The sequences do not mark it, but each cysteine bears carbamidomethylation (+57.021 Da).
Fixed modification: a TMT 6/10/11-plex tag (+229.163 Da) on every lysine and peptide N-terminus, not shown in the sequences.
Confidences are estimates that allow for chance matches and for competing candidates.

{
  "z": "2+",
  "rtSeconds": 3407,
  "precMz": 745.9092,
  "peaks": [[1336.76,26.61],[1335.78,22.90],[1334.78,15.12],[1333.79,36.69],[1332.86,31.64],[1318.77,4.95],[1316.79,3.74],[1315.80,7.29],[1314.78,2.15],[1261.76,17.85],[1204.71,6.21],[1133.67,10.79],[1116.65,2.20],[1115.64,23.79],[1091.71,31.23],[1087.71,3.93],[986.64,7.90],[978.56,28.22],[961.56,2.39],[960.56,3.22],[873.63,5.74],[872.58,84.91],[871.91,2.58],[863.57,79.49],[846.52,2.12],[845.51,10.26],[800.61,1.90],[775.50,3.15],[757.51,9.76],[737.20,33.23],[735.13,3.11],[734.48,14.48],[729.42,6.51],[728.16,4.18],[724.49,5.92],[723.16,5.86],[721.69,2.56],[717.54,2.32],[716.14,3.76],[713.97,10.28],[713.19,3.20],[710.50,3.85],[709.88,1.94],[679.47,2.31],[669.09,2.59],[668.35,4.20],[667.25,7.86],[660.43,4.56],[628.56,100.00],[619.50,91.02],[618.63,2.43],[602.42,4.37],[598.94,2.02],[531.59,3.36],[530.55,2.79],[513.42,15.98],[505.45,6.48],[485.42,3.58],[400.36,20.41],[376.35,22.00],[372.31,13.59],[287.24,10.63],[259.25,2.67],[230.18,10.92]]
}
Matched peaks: 376.35 (y1) | 505.45 (y2) | 619.50 (y3) | 734.48 (y4) | 863.57 (y5) | 978.56 (y6) | 1091.71 (y7) | 1204.71 (y8) | 287.24 (b1) | 400.36 (b2) | 513.42 (b3) | 628.56 (b4) | 757.51 (b5) | 872.58 (b6) | 986.64 (b7) | 1115.64 (b8) | 602.42 (y3-NH3) | 717.54 (y4-NH3) | 845.51 (y5-H2O) | 960.56 (y6-H2O) | 259.25 (a1) | 372.31 (a2) | 485.42 (a3) | 1087.71 (a8) | 737.20 (prec-H2O²⁺) | 873.63 (b6+i) | 1116.65 (b8+i)
Top candidate: GILDEDNEK [0.99]
Mods: only the fixed ones | Molecular formula: C58[13C]8H109N13[15N]2O23 | Calculated monoisotopic mass: 1489.8030 Da | Error: +0.6 ppm | Matched intensity: 69% | Cleavages seen: 8 of 8 | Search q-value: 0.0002 | Organism: Homo sapiens

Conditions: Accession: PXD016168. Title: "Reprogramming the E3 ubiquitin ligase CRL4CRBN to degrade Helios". The sample comes from Homo sapiens. Sample conditions: run type: fraction series; strain: Jurkat; material: cells; health: T-cell acute lymphoblastic leukemia cell line; time: 4 hours; tmt channels: vehicle (DMSO) x3, ALV1 1 µM, ALV2 1 µM; fraction: 18. The peptides come from proteins digested with trypsin. These are CID spectra acquired on Orbitrap Fusion Lumos. Fragment masses are of low resolution, good to about 0.5 m/z.